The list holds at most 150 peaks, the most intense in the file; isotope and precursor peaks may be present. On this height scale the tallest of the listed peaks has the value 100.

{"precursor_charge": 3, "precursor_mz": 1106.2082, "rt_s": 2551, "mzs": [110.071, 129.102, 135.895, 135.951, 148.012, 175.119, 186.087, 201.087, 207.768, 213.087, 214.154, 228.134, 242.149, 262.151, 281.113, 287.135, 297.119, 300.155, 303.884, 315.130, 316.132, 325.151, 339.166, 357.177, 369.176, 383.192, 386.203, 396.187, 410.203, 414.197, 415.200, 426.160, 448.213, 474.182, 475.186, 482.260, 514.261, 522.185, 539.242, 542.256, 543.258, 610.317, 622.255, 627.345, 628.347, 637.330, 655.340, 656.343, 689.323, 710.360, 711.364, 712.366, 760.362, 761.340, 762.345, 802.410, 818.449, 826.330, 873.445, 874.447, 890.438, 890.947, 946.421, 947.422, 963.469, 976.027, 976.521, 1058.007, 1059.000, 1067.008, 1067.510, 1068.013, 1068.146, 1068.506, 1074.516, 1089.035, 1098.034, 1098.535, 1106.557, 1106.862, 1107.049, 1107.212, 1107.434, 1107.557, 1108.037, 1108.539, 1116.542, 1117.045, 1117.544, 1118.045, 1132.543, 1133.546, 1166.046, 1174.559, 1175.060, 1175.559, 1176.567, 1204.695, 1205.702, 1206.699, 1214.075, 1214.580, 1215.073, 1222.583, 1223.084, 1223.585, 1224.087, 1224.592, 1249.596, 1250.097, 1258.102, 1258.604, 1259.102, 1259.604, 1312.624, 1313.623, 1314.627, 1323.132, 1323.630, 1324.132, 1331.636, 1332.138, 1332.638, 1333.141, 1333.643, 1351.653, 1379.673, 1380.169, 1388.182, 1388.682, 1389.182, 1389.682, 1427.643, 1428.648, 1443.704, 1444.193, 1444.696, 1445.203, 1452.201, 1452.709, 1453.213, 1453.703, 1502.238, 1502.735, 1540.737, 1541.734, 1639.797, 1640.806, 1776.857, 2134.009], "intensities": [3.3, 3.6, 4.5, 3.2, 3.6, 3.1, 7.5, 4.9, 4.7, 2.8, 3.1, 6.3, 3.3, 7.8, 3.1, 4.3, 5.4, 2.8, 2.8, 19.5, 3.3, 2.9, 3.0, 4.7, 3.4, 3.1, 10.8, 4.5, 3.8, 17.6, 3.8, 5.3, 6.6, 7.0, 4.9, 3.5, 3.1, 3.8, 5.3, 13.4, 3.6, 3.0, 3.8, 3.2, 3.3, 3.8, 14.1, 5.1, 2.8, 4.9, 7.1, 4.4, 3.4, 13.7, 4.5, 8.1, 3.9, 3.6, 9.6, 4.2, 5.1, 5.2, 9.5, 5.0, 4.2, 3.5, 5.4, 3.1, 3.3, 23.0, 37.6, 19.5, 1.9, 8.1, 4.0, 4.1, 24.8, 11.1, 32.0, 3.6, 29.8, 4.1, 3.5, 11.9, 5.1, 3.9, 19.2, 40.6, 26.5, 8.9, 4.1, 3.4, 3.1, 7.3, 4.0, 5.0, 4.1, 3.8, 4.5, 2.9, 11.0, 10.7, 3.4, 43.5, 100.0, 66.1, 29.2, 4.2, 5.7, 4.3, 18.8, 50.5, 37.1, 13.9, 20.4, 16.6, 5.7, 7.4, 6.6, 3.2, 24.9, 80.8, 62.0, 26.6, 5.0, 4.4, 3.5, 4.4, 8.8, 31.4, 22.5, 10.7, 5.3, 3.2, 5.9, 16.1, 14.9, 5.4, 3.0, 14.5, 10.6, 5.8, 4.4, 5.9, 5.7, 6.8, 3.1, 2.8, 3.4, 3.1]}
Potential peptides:
1) GGAEVQIFAPDVPQMHVIDHTKGQPSEGESR (very strong)
PTMs: none | Formula: C142H222N42O48S | Theoretical neutral mass: 3315.5942 Da | Bond coverage: 20 of 30 | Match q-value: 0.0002 | Source protein: Glutamine amidotransferase-like class 1 domain-containing protein 3, mitochondrial (GATD3, P0DPI2) | Residues: 73-103 | Protein's organism: Homo sapiens | Precursor neutral mass: 3315.603 Da
Fragment ions: y22++ 13C 1223.08; y22++ 13C2 1223.59; y23++ 13C 1258.60; y22++ 1222.58; y20++ 13C 1117.05; b11-H2O 1067.51; y23++ 13C2 1259.10; y22++ 13C3 1224.09; y20++ 13C2 1117.54; y24++ 1331.64; y19++ 1067.01; y12 1312.62; b4 315.13; y20++ 1116.54; y23++ 1258.10; b5 414.20; y12 13C 1313.62; b7 655.34; y23++ 13C3 1259.60; y7 761.34; b6 542.26; y22-NH3++ 1214.08; a5 386.20; y22-NH3++ 13C 1214.58; b9 873.45; y9 946.42; y20++ 13C3 1118.05; y25++ 1388.18; b11-H2O 13C 1068.51; b8 802.41; y2 262.15; b3 186.09; y24-NH3++ 1323.13; b15 13C 1541.73; y4 448.21; y24-NH3++ 13C 1323.63; VQ internal 228.13; y26-NH3++ 1443.70; y23-NH3++ 1249.60; b15 1540.74; y12 13C2 1314.63; b4-H2O 297.12; y13 1427.64; y20-NH3++ 1108.04; b7 13C 656.34; y9 13C 947.42; AE internal 201.09; EVQ internal 357.18; b5-H2O 396.19; y7 13C 762.35; y25-NH3++ 13C 1380.17; y23-NH3++ 13C 1250.10; a4 287.14; b9 13C 874.45; y10 1074.52; y20-NH3++ 13C 1108.54; b5 13C 415.20; b7-H2O 637.33; b6 13C 543.26; y25-NH3++ 1379.67; b17 1776.86; y22-NH3++ 13C2 1215.07; b4 13C 316.13; QI internal 242.15; immonium H 110.07; y24-NH3++ 13C2 1324.13; y13 13C 1428.65; a7 627.35; y1 175.12; y15 1639.80; APDV internal 383.19; a6 514.26; y19-H2O++ 1058.01; QI-CO internal 214.15; y26++ 1452.20; EVQ-H2O internal 339.17; AEV internal 300.16; y15 13C 1640.81; PD internal 213.09

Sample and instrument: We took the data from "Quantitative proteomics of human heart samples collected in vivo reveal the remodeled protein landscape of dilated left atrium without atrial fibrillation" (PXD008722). Sample species: Homo sapiens. The proteins underwent trypsin digestion. These are HCD spectra acquired on Q Exactive.